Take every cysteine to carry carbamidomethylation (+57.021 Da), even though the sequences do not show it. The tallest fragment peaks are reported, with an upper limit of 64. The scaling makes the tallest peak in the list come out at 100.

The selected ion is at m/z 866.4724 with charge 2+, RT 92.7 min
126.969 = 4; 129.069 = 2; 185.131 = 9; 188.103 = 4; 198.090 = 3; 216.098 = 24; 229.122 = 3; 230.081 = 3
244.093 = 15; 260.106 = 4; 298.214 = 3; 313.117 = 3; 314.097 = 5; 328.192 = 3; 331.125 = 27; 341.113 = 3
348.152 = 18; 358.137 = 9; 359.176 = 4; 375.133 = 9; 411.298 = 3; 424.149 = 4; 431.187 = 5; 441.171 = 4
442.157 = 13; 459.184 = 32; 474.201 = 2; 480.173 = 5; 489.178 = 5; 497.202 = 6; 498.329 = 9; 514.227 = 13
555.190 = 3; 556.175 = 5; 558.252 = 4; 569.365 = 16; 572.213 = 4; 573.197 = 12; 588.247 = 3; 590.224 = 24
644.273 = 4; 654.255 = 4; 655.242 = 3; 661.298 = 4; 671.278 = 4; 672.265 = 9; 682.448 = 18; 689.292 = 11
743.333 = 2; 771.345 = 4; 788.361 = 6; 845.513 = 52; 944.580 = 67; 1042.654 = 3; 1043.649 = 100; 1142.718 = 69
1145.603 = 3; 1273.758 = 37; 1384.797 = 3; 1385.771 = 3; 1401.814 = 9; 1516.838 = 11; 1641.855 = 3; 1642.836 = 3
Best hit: TNDQMVVVYLASLIR[Label:13C(6)15N(4)]
Confidence: 0.99
Other contenders: n/a
Modified residues: a heavy SILAC label on R15
Calculated monoisotopic mass: 1730.9265 Da
Error: +2.2 ppm
Explained intensity: 86%
Bond coverage: 12 of 14
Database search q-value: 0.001
Source protein: 26S proteasome non-ATPase regulatory subunit 7 (PSMD7, P51665)
Location: 253-267
Species: Homo sapiens
Residues the ladder does not order: T1-N2, I14-R15
What each peak is: 185.131: int. LA, 188.103: a2+, 198.090: b2-H2O+, 216.098: b2+, 230.081: int. ND, 244.093: int. DQ, 260.106: int. QM, 298.214: y2+, 313.117: b3-H2O+, 314.097: b3-NH3+, 331.125: b3+, 358.137: int. NDQ, 359.176: int. QMV, 375.133: int. DQM, 411.298: y3+, 431.187: a4+, 441.171: b4-H2O+, 442.157: b4-NH3+, 459.184: b4+, 474.201: int. DQMV, 489.178: int. NDQM, 498.329: y4+, 569.365: y5+, 572.213: b5-H2O+, 573.197: b5-NH3+, 590.224: b5+, 661.298: a6+, 671.278: b6-H2O+, 672.265: b6-NH3+, 682.448: y6+, 689.292: b6+, 788.361: b7+, 845.513: y7+, 944.580: y8+, 1043.649: y9+, 1142.718: y10+, 1273.758: y11+, 1384.797: y12-NH3+, 1401.814: y12+, 1516.838: y13+

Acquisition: The analysed material came from Homo sapiens. The sample: material: kidney cells; treatment: proteasome inhibitor MG132; dose: 1 mM; time: 16 hours; medium: SILAC DMEM with 10% dialyzed fetal bovine serum; extract: K-ε-GG ubiquitin remnant peptide enrichment; method: SILAC (heavy Arg10/Lys6 vs light), Orbitrap Elite; silac mix: ASB11 overexpression (heavy) vs empty vector (light). Protein cleavage by trypsin. Acquired with HCD fragmentation.